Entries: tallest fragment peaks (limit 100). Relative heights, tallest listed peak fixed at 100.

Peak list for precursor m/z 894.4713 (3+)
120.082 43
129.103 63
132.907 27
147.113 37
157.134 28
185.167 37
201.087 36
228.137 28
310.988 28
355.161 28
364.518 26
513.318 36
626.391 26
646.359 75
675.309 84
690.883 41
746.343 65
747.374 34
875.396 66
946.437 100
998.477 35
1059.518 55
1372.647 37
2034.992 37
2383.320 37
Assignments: y(6) 675.309, y(7) 746.343, y(8) 875.396, y(9) 946.437, y(10) 1059.518, y(13) 1372.647
ID: ILLAGEGGQGVQSVAEIIAEAANEEGR
Chance of being right: 30%
Not ruled out: ILLAGEGGQGVQSVAEILAEAANEEGR (confidence 30%)
The I/L forms fit the peaks equally well.

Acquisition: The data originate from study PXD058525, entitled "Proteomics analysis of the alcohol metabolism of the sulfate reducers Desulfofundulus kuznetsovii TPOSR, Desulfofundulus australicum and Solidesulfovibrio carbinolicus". Conditions of this sample: material: cells; genotype: wild type; treatment: electron donor: methanol; dose: 20 mM; medium: sulfate basal medium with cobalt and vitamin B12; time: mid-exponential phase. Protease for the digest: trypsin. Spectra were recorded on Orbitrap Exploris 480 using HCD fragmentation.